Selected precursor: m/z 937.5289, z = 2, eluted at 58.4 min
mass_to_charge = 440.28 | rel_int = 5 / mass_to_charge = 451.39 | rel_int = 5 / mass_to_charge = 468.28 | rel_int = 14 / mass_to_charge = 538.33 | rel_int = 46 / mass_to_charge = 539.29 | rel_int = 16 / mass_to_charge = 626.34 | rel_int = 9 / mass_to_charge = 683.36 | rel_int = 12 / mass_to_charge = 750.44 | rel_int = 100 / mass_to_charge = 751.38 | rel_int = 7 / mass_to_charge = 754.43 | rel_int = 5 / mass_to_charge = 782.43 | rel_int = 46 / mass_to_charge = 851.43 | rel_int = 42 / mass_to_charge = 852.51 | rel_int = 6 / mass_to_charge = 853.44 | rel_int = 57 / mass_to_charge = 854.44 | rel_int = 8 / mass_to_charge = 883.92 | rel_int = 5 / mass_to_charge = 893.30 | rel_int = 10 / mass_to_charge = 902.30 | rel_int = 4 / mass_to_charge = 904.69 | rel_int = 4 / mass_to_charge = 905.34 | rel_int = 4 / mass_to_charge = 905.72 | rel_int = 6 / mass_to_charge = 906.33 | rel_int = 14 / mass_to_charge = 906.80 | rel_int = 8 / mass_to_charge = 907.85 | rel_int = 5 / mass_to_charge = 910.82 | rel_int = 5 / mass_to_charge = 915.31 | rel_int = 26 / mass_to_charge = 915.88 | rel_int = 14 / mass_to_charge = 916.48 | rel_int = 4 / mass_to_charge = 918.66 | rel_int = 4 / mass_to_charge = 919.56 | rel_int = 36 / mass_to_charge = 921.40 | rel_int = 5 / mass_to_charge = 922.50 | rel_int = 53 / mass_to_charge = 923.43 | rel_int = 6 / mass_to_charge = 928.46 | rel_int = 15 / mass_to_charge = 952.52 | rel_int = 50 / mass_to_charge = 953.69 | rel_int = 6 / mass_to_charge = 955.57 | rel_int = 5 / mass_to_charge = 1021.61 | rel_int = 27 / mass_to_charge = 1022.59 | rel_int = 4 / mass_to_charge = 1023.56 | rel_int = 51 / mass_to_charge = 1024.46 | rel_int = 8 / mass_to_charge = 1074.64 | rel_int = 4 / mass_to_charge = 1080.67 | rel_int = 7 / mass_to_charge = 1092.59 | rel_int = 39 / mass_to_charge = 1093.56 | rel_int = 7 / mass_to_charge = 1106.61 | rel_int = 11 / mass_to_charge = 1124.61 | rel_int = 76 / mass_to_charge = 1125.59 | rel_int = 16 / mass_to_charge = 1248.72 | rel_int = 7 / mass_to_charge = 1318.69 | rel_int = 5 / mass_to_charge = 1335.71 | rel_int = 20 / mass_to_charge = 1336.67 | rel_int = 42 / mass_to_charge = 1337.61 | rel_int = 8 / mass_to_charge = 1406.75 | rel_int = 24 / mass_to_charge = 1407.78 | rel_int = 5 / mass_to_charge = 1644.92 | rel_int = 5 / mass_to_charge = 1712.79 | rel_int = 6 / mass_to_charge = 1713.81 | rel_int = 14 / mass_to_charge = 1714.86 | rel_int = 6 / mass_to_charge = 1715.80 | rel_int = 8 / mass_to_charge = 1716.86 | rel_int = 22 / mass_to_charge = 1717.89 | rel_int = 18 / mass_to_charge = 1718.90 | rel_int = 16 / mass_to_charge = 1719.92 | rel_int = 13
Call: [TMTpro]-YASGVAVATPDSK[TMTpro] (0.99)
PTMs: a TMTpro tag on the N-terminus and a TMTpro tag on K13 | Theoretical neutral mass: 1873.0442 Da | Precursor error: -0.5 ppm | Intensity explained: 76% | Species: Streptomyces formicae | Neutral mass: 1873.043 Da | Residues the ladder does not order: P10-D11
What each peak is:
mass_to_charge = 440.28 | rel_int = 5 | ann = a1 / mass_to_charge = 451.39 | rel_int = 5 | ann = y1 / mass_to_charge = 468.28 | rel_int = 14 | ann = b1 / mass_to_charge = 538.33 | rel_int = 46 | ann = y2 / mass_to_charge = 539.29 | rel_int = 16 | ann = b2 / mass_to_charge = 626.34 | rel_int = 9 | ann = b3 / mass_to_charge = 683.36 | rel_int = 12 | ann = b4 / mass_to_charge = 750.44 | rel_int = 100 | ann = y4 / mass_to_charge = 751.38 | rel_int = 7 | ann = y4 13C / mass_to_charge = 754.43 | rel_int = 5 | ann = a5 / mass_to_charge = 782.43 | rel_int = 46 | ann = b5 / mass_to_charge = 851.43 | rel_int = 42 | ann = y5 / mass_to_charge = 852.51 | rel_int = 6 | ann = y5 13C / mass_to_charge = 853.44 | rel_int = 57 | ann = b6 / mass_to_charge = 854.44 | rel_int = 8 | ann = b6 13C / mass_to_charge = 883.92 | rel_int = 5 | ann = unassigned / mass_to_charge = 893.30 | rel_int = 10 | ann = unassigned / mass_to_charge = 902.30 | rel_int = 4 | ann = unassigned / mass_to_charge = 904.69 | rel_int = 4 | ann = unassigned / mass_to_charge = 905.34 | rel_int = 4 | ann = unassigned / mass_to_charge = 905.72 | rel_int = 6 | ann = unassigned / mass_to_charge = 906.33 | rel_int = 14 | ann = unassigned / mass_to_charge = 906.80 | rel_int = 8 | ann = unassigned / mass_to_charge = 907.85 | rel_int = 5 | ann = unassigned / mass_to_charge = 910.82 | rel_int = 5 | ann = unassigned / mass_to_charge = 915.31 | rel_int = 26 | ann = unassigned / mass_to_charge = 915.88 | rel_int = 14 | ann = unassigned / mass_to_charge = 916.48 | rel_int = 4 | ann = unassigned / mass_to_charge = 918.66 | rel_int = 4 | ann = unassigned / mass_to_charge = 919.56 | rel_int = 36 | ann = unassigned / mass_to_charge = 921.40 | rel_int = 5 | ann = unassigned / mass_to_charge = 922.50 | rel_int = 53 | ann = y6 / mass_to_charge = 923.43 | rel_int = 6 | ann = y6 13C / mass_to_charge = 928.46 | rel_int = 15 | ann = precursor-H2O^2 / mass_to_charge = 952.52 | rel_int = 50 | ann = b7 / mass_to_charge = 953.69 | rel_int = 6 | ann = b7 13C / mass_to_charge = 955.57 | rel_int = 5 | ann = unassigned / mass_to_charge = 1021.61 | rel_int = 27 | ann = y7 / mass_to_charge = 1022.59 | rel_int = 4 | ann = y7 13C / mass_to_charge = 1023.56 | rel_int = 51 | ann = b8 / mass_to_charge = 1024.46 | rel_int = 8 | ann = b8 13C / mass_to_charge = 1074.64 | rel_int = 4 | ann = y8-H2O / mass_to_charge = 1080.67 | rel_int = 7 | ann = unassigned / mass_to_charge = 1092.59 | rel_int = 39 | ann = y8 / mass_to_charge = 1093.56 | rel_int = 7 | ann = y8 13C / mass_to_charge = 1106.61 | rel_int = 11 | ann = b9-H2O / mass_to_charge = 1124.61 | rel_int = 76 | ann = b9 / mass_to_charge = 1125.59 | rel_int = 16 | ann = b9 13C / mass_to_charge = 1248.72 | rel_int = 7 | ann = y10 / mass_to_charge = 1318.69 | rel_int = 5 | ann = unassigned / mass_to_charge = 1335.71 | rel_int = 20 | ann = y11 / mass_to_charge = 1336.67 | rel_int = 42 | ann = b11 / mass_to_charge = 1337.61 | rel_int = 8 | ann = b11 13C / mass_to_charge = 1406.75 | rel_int = 24 | ann = y12 / mass_to_charge = 1407.78 | rel_int = 5 | ann = y12 13C / mass_to_charge = 1644.92 | rel_int = 5 | ann = unassigned / mass_to_charge = 1712.79 | rel_int = 6 | ann = unassigned / mass_to_charge = 1713.81 | rel_int = 14 | ann = unassigned / mass_to_charge = 1714.86 | rel_int = 6 | ann = unassigned / mass_to_charge = 1715.80 | rel_int = 8 | ann = unassigned / mass_to_charge = 1716.86 | rel_int = 22 | ann = unassigned / mass_to_charge = 1717.89 | rel_int = 18 | ann = unassigned / mass_to_charge = 1718.90 | rel_int = 16 | ann = unassigned / mass_to_charge = 1719.92 | rel_int = 13 | ann = unassigned

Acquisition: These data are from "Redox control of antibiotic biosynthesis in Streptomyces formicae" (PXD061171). Sample origin: Streptomyces formicae. The sample: material: whole-cell biomass; medium: SFM agar; time: 5 days growth. The peptides result from digestion with trypsin. Fragmentation was carried out by CID, with Orbitrap Eclipse as the instrument. Expect fragment mass errors of up to 0.5 m/z.